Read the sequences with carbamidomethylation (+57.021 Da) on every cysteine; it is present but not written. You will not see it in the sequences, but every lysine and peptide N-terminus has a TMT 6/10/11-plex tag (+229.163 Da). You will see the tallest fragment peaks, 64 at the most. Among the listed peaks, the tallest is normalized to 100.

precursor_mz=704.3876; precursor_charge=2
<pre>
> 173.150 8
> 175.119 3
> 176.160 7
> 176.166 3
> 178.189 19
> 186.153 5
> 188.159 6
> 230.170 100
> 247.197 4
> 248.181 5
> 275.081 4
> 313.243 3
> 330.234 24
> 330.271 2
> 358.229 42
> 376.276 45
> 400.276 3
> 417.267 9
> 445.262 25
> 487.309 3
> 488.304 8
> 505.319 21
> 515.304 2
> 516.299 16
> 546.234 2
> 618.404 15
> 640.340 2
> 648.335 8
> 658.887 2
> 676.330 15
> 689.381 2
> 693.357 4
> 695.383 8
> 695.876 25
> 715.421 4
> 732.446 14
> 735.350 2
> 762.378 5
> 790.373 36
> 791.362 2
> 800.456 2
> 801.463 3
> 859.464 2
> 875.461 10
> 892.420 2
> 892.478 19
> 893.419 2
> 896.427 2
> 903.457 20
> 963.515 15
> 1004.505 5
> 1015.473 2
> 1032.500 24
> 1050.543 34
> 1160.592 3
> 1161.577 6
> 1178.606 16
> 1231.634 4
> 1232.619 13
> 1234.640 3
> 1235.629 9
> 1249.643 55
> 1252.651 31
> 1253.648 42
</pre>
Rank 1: QSACNLEK 99%
Modified residues: only the fixed ones | Molecular formula: C53[13C]8H104N14[15N]2O19S | Monoisotopic mass: 1406.7593 Da | Precursor mass error: +0.9 ppm | Bond coverage: 7 of 7 | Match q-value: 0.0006 | Protein: Myosin-9 (MYH9, P35579) | Protein positions: 1434-1441 | Protein's organism: Homo sapiens | Neutral mass: 1406.761 Da
Fragment matches: 230.170 [whole tag], 275.081 [int(CN)], 330.234 [a1], 358.229 [b1], 376.276 [y1], 417.267 [a2], 445.262 [b2], 487.309 [y2-H2O], 488.304 [a3], 505.319 [y2], 516.299 [b3], 618.404 [y3], 648.335 [a4], 676.330 [b4], 695.383 [precursor-H2O++], 695.876 [precursor-NH3++], 715.421 [y4-NH3], 732.446 [y4], 762.378 [a5], 790.373 [b5], 875.461 [a6], 892.478 [y5], 903.457 [b6], 963.515 [y6], 1004.505 [a7], 1015.473 [b7-NH3], 1032.500 [b7], 1050.543 [y7]

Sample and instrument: organism=Homo sapiens. The proteins had been digested by trypsin. Instrument used: Q Exactive. Fragmentation used: HCD.